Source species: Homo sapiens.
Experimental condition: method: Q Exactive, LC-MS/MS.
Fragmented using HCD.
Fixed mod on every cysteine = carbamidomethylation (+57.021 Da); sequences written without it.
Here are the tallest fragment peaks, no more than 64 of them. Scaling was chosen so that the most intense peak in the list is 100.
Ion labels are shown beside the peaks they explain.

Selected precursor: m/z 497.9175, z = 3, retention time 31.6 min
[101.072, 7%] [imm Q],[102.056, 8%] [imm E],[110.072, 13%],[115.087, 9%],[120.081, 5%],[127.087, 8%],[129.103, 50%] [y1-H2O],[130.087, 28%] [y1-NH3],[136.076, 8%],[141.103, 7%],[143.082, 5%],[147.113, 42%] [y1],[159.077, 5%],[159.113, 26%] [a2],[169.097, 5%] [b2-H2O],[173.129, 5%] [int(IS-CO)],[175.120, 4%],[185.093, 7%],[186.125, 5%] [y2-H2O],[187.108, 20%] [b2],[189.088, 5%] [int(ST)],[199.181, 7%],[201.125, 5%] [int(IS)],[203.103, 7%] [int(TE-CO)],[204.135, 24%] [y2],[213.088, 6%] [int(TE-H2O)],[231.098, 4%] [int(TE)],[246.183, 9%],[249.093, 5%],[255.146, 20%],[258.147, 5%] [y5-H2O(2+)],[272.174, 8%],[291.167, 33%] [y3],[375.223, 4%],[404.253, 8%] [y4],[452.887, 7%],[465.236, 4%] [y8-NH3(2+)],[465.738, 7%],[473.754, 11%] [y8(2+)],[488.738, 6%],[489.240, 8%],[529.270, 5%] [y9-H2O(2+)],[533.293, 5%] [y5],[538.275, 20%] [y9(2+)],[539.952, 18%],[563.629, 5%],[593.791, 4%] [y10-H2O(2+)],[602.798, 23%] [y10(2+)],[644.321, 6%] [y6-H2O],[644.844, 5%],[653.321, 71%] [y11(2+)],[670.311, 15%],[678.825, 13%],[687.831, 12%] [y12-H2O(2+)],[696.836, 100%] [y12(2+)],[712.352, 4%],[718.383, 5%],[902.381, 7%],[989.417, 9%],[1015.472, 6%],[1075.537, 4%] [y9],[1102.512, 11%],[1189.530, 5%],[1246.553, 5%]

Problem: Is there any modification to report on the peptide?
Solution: Negative.

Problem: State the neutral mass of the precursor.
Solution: The value is 1490.731 Da, the product of (m/z − 1.00728) and 3.

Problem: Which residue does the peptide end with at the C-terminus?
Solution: Lysine, symbol K.

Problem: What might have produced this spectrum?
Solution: {"VSTEEQREEISGK": "confident"}

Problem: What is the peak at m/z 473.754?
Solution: The m/z 473.754 peak is y8(2+), meaning the last 8 residues (QREEISGK), charge 2+.

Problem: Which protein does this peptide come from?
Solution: Hypoxia up-regulated protein 1 (HYOU1, Q9Y4L1), residues 762 to 774.

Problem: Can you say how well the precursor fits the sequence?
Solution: The calculated m/z is 497.9144, so the error is +6.3 ppm.